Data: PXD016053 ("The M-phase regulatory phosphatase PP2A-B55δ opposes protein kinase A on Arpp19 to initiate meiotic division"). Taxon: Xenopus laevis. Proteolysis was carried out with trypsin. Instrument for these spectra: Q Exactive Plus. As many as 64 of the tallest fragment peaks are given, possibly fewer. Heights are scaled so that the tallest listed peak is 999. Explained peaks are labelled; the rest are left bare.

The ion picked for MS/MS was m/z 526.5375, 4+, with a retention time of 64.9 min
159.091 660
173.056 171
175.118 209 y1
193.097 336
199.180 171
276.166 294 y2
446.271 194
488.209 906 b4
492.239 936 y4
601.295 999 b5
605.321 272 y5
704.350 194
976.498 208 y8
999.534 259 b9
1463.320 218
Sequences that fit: {"SREDIITALKEEILSETR": "90%"}
Molecular formula: C89H155N25O33; Mass error: -0.5 ppm; Explained intensity: 68%; Backbone bonds with an ion: 8 of 17; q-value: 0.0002; Measured neutral mass: 2102.121 Da